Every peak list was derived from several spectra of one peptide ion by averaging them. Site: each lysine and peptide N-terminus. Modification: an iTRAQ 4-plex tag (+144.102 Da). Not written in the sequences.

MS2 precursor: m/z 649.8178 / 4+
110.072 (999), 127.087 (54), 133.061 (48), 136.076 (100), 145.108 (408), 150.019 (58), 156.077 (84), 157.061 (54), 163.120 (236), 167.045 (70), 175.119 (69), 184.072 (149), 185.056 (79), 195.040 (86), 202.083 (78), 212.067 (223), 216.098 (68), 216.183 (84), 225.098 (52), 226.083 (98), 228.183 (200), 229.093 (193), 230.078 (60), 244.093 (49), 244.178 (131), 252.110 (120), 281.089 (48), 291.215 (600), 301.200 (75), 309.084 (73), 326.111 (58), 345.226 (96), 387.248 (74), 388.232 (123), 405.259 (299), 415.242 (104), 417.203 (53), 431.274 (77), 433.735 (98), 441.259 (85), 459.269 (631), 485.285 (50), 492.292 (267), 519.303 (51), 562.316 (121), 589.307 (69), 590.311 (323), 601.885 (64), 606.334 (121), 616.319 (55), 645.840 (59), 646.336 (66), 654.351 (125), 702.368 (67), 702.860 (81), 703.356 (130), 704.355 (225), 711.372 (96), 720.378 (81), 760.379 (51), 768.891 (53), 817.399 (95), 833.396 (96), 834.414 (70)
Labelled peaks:
| m/z | ion |
|---|---|
| 145.108 | whole tag |
| 184.072 | int(NS-H2O) |
| 202.083 | int(NS) |
| 216.098 | int(TN) |
| 216.183 | a1 |
| 226.083 | int(NE-H2O) |
| 229.093 | int(NN) |
| 244.093 | int(NE) |
| 244.178 | b1 |
| 291.215 | y1 |
| 345.226 | b2 |
| 387.248 | y2-H2O |
| 388.232 | y2-NH3 |
| 405.259 | y2 |
| 431.274 | a3 |
| 441.259 | b3-H2O |
| 459.269 | b3 |
| 492.292 | y3 |
| 562.316 | a4 |
| 589.307 | y4-NH3 |
| 590.311 | b4 |
| 606.334 | y4 |
| 645.840 | y9-NH3²⁺ |
| 646.336 | y9-NH3²⁺ isotope |
| 654.351 | y9²⁺ |
| 702.368 | y5-H2O |
| 702.860 | y10-NH3²⁺ |
| 703.356 | y5-NH3 |
| 704.355 | b5 |
| 711.372 | y10²⁺ |
| 720.378 | y5 |
| 817.399 | y6-NH3 |
| 833.396 | b6 |
| 834.414 | y6 |
Match: VTNMNENNNNSNKNNNSNK
Confidence in the match: high
Intensity explained: 61% | Bond coverage: 14 of 18

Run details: The sample originates from Plasmodium falciparum. The fragmentation method was HCD.